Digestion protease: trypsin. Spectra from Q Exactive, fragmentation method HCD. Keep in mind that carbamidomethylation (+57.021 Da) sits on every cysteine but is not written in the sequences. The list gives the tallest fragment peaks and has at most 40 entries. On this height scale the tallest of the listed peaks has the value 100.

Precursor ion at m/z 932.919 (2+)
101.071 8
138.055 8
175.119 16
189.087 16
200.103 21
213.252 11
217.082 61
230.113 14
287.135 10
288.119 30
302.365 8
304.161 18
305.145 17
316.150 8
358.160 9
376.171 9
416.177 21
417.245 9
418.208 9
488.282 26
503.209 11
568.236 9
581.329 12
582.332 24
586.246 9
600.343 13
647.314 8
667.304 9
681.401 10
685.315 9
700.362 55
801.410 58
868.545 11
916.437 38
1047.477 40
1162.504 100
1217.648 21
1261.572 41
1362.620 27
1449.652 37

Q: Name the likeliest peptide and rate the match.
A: SEAQSTVDMDTPDAIER (confidence 0.99)

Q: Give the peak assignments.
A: 101.07 -> Imm-Q | 175.12 -> y1 | 189.09 -> a2 | 200.10 -> int(AQ) | 217.08 -> b2 | 287.14 -> y2-NH3 | 288.12 -> b3 | 304.16 -> y2 | 316.15 -> int(TVD) | 416.18 -> b4 | 417.25 -> y3 | 488.28 -> y4 | 503.21 -> b5 | 586.25 -> b6-H2O | 685.32 -> b7-H2O | 700.36 -> y6 | 801.41 -> y7 | 916.44 -> y8 | 1047.48 -> y9 | 1162.50 -> y10 | 1261.57 -> y11 | 1362.62 -> y12 | 1449.65 -> y13

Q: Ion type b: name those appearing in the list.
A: b2, b3, b4 and b5.

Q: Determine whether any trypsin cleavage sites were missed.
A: No missed cleavages.

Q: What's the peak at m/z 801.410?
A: m/z 801.410 is labelled y7, which refers to the last 7 residues (TPDAIER), charge 1+.

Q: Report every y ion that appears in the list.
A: y1, y2, y3, y4, y6, y7, y8, y9, y10, y11, y12 and y13.